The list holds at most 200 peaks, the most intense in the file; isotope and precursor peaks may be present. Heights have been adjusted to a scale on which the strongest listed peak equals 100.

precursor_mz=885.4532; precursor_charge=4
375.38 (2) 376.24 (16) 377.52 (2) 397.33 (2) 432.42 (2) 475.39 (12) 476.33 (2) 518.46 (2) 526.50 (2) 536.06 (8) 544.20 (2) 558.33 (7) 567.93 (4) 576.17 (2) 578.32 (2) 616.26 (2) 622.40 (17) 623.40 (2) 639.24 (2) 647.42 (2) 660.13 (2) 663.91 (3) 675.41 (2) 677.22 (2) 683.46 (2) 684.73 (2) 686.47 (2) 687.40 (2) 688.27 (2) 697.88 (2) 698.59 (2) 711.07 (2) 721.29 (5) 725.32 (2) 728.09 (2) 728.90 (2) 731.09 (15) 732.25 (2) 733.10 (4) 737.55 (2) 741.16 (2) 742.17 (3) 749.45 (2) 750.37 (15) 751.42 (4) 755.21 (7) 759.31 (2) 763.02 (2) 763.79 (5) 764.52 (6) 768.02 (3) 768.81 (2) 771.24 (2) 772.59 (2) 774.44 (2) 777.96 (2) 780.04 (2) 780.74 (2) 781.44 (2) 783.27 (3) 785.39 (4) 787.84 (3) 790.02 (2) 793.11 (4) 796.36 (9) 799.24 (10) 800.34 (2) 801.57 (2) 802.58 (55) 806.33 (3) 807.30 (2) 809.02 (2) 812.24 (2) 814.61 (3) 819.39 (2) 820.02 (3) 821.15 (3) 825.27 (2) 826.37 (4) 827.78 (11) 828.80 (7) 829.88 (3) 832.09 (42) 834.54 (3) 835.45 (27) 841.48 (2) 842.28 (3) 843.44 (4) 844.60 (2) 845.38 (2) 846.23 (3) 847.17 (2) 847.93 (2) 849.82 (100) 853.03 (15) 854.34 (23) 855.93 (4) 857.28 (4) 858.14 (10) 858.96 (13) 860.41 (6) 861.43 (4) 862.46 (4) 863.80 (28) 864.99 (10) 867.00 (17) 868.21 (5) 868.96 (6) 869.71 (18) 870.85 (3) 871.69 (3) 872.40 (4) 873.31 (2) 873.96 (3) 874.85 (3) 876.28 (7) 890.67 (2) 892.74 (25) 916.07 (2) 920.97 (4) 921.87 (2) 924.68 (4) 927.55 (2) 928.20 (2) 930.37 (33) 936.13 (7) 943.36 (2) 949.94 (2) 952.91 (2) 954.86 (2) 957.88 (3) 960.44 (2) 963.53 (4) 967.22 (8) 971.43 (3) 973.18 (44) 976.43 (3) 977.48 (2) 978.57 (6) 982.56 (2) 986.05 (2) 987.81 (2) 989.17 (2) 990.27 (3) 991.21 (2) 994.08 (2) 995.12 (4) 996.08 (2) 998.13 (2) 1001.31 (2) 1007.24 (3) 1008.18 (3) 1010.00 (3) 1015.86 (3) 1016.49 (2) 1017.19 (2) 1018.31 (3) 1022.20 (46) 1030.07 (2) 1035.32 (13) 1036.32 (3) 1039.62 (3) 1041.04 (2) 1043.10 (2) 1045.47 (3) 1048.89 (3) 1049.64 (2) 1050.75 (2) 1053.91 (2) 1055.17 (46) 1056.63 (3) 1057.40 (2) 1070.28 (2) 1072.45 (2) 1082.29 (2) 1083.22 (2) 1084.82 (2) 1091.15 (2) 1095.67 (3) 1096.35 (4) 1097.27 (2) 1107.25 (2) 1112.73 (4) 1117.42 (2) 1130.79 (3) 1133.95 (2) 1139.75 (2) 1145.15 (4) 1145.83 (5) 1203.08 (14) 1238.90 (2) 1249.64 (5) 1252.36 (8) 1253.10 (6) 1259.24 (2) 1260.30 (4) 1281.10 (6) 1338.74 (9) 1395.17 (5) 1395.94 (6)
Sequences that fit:
#1 [TMT6plex]-GTLK[TMT6plex]PDSTHSN[Deamidated]EFDSDVDVGDLQM[Oxidation]VK[TMT6plex]	85%
Modifications: a TMT 6/10/11-plex tag on the N-terminus, a TMT 6/10/11-plex tag on K4, deamidation on N11, oxidation on M24 and a TMT 6/10/11-plex tag on K26
Chemical formula: C143[13C]12H247N34[15N]3O54S
Calculated monoisotopic mass: 3537.7753 Da
Error: +2.4 ppm
Explained intensity: 36%
Cleavages seen: 12 of 25
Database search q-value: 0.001
Source protein: Pancreatic triacylglycerol lipase (PNLIP, P16233)
Residues: 391-416
Taxon: Homo sapiens
Stretches of unproven order: G1-D6, S7-N11, E12-D16
Ion assignments:
- 376.24: y1
- 475.39: y2
- 476.33: y2 iso1
- 536.06: b6++
- 622.40: y3
- 623.40: y3 iso1
- 731.09: b16+++
- 750.37: y4
- 751.42: y4 iso1
- 799.24: b11++
- 802.58: b18+++
- 835.45: b19+++
- 863.80: b12++ or y5
- 930.37: b22+++
- 973.18: b23+++
- 978.57: y6
- 1022.20: b24+++
- 1035.32: y7
- 1036.32: y7 iso1
- 1055.17: b25+++
- 1203.08: b18++
- 1249.64: y9
- 1338.74: b21++

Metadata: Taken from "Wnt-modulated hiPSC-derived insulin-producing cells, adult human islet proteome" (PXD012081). Sample organism: Homo sapiens. Sample conditions: run type: fraction series; material: hiPSC-derived pancreatic endocrine cells and adult pancreatic islets (mixed in TMT pool); extract: basic pH reversed-phase peptide fraction. The sample was digested using trypsin. MS instrument: Orbitrap Fusion | fragmentation: CID. Low-resolution MS/MS; allow 0.5 m/z on fragment masses.